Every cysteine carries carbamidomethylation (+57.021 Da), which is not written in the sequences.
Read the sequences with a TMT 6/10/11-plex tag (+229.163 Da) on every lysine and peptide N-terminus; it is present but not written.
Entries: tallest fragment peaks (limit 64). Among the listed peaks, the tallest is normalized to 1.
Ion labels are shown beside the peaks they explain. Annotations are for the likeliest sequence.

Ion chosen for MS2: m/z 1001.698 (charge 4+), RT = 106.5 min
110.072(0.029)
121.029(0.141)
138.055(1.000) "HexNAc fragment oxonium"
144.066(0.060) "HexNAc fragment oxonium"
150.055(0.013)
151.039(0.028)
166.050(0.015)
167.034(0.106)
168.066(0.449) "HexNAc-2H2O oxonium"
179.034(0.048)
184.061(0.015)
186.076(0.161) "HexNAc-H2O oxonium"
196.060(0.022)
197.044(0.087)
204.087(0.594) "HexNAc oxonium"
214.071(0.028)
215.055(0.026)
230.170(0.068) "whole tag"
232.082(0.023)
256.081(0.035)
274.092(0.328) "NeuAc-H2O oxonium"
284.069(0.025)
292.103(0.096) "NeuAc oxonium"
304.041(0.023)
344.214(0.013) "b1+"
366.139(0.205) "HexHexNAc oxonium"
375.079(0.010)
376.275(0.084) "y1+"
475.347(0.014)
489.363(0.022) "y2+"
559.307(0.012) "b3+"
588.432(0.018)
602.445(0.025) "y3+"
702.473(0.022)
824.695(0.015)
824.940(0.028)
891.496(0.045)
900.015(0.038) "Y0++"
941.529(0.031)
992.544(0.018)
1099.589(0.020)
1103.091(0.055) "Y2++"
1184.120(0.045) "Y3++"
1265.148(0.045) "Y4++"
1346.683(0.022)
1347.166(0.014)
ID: NTNFN[Glycan:HexNAc4Hex5NeuAc2]FTELLK (high)
Molecular formula: C161[13C]8H269N23[15N]2O84; Monoisotopic mass: 4002.7755 Da; Measured neutral mass: 4002.763 Da

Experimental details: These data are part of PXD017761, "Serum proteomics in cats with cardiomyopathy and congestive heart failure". Material from Felis catus was analysed. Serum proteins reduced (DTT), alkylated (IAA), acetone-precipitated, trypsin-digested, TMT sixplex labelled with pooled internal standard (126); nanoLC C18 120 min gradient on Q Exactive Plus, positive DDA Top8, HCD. Sample details: material: serum. The digesting enzyme was trypsin.